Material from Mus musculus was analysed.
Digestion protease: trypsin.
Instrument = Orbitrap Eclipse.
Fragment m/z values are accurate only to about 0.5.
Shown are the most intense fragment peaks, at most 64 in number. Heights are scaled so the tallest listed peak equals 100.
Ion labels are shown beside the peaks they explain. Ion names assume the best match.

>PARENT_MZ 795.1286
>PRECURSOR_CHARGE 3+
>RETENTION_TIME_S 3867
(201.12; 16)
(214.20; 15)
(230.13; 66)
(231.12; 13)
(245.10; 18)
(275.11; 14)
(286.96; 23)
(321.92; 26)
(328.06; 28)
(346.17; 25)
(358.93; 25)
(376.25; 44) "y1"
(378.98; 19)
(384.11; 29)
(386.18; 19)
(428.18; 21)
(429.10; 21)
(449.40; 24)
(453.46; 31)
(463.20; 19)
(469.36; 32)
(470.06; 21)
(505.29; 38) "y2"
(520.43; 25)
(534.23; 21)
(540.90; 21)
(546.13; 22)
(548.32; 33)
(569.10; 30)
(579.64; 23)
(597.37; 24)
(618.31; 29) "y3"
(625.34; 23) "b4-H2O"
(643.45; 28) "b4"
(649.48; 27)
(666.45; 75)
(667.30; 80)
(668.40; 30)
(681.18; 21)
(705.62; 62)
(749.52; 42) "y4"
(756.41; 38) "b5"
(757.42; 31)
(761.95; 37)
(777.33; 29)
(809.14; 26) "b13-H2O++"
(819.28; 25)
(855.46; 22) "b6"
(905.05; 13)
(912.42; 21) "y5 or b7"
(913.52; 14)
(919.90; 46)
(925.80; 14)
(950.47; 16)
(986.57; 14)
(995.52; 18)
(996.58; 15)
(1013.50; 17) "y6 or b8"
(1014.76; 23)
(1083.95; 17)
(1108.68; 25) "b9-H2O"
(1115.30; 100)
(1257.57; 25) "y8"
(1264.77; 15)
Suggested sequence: (tmt)-QALTIVGTLPFTYMLEK(tmt) (prob. 99%)
Calculated mass: 2382.3638 Da | Precursor error: +0.1 ppm | Explained intensity: 21% | Cleavages seen: 8 of 16 | Protein's organism: Mus musculus | Neutral mass: 2382.364 Da